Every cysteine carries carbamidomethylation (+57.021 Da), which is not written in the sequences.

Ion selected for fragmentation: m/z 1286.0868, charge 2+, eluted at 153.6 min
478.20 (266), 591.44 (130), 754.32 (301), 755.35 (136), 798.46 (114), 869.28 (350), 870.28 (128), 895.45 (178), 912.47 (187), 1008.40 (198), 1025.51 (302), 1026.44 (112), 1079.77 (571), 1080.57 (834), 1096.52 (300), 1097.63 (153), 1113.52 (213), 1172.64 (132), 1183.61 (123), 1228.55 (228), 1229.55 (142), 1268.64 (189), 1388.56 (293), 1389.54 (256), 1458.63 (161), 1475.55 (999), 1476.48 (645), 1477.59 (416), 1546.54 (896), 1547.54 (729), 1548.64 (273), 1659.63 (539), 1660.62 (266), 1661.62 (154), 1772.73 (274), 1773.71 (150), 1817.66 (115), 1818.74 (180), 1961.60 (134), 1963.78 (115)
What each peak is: y4 (478.20), y5 (591.44), y6 (754.32), y6 M+1 (755.35), y7 (869.28), y7 M+1 (870.28), b9-NH3 (895.45), b9 (912.47), b10-NH3 (1008.40), b10 (1025.51), b10 M+1 (1026.44), y19++ (1079.77), b11 (1096.52), b11 M+1 (1097.63), y9 (1113.52), y21++ (1172.64), b12 (1183.61), y10 (1228.55), y10 M+1 (1229.55), y11 (1388.56), y11 M+1 (1389.54), b14 (1458.63), y12 (1475.55), y12 M+1 (1476.48), y13 (1546.54), y13 M+1 (1547.54), y14 (1659.63), y14 M+1 (1660.62), y15 (1772.73), y15 M+1 (1773.71), b17 (1817.66), b18-NH3 (1963.78)
Assignment: NIANPTGMLLASCDMLDYIGCNK
ID confidence: 99%
Mods: only the fixed ones; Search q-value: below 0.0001; Neutral mass: 2570.159 Da; Residues the ladder does not order: N1-I2, A3-N4, P5-M8, M15-L16, G20-K23

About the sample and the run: The biological source of the sample is Magallana gigas. The sample: material: gill mitochondria; extract: phosphoprotein-enriched mitochondrial proteins. Digestion enzyme: trypsin. Fragment ions were generated by CID. Fragments were measured at unit resolution, so match them within 0.5 m/z.